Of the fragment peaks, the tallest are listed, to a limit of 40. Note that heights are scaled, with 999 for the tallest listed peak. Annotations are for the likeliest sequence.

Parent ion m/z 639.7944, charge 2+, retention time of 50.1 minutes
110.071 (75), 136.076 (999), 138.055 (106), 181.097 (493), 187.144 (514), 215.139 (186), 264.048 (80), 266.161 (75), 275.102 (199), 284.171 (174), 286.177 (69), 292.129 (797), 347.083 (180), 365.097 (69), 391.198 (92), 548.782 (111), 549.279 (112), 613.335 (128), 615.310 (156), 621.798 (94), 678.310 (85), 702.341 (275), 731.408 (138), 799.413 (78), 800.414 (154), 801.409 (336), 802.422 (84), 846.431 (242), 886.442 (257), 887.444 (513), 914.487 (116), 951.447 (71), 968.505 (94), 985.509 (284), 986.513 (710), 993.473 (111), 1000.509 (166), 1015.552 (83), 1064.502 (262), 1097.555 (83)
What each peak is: 801.409 is y9; 702.341 is y8; 347.083 is b3-H2O; 615.310 is y7; 914.487 is y10; 1015.552 is y11; 264.048 is b2; 365.097 is b3
Possible identities:
#1 NC(mmts)TIVSPDAGGAK [fairly confident]
Modifications: methylthio (MMTS) blocking on C2; Monoisotopic mass: 1277.5744 Da; Precursor error: -0.1 ppm; Intensity explained: 15%; Residues whose order the peaks leave open: N1-C2, P7-K13

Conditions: Sample: Rattus norvegicus. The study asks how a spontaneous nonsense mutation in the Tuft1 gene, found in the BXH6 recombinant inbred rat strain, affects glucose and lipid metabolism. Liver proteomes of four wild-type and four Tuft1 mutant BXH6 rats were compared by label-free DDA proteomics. Conditions of this sample: strain: BXH6 recombinant inbred; material: liver; genotype: Tuft1 nonsense mutant. The proteins underwent trypsin digestion. The fragmentation method was HCD, and the measurements were made on Orbitrap Exploris 480.